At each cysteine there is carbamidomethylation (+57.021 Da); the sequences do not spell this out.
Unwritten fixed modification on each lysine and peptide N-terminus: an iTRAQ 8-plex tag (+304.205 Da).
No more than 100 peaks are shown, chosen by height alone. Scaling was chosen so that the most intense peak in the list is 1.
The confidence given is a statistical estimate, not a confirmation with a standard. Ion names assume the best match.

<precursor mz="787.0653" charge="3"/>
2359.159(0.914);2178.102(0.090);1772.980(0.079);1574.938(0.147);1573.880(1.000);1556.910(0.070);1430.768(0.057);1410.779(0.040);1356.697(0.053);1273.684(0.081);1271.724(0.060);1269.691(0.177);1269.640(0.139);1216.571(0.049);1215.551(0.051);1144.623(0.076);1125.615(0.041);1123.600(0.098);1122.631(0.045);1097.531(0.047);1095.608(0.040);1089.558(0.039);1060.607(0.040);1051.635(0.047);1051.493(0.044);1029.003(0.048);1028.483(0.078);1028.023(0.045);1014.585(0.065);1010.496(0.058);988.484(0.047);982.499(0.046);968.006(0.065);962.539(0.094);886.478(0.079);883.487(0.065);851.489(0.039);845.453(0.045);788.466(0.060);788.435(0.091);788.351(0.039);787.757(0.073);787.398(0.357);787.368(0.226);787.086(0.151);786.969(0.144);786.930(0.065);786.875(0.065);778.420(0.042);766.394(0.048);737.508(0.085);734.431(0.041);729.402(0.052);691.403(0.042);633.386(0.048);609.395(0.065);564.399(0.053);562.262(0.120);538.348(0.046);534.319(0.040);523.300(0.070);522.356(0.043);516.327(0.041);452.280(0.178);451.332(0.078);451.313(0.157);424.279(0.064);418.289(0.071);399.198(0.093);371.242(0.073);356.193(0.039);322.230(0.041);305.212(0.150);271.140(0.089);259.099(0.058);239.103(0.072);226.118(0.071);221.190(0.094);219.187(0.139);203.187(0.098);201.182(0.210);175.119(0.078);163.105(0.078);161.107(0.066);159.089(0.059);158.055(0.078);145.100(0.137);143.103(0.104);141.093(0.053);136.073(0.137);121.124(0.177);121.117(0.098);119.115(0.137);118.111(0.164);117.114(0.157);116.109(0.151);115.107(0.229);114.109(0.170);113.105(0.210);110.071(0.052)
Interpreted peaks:
239.103 y2
1215.551 y9
737.508 b1
1273.684 b5
886.478 b9 2+
968.006 b10 2+
2178.102 b12
1089.558 b12 2+
136.073 immonium Y
159.089 immonium W
305.212 whole tag
113.105 reporter
114.109 reporter
115.107 reporter
116.109 reporter
117.114 reporter
118.111 reporter
119.115 reporter
121.117 reporter
Plausible peptides:
* KYEDEIRNDYWGY	probable
Mods: only the fixed ones; Precursor mass error: -0.0 ppm; Matched intensity: 21%; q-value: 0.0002; Protein: ATP synthase subunit d, mitochondrial (Ahy_A09g041504, A0A444XT34); Position in protein: 156-168; Precursor neutral mass: 2358.174 Da; Stretches of unproven order: Y2-D4, I6-D9

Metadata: The biological source of the sample is Arachis hypogaea. The sample: run type: fraction series; material: shell; extract: high-pH reversed-phase peptide fraction; itraq channels: mixed treatment conditions. The digesting enzyme was trypsin. Data acquired on TripleTOF 5600.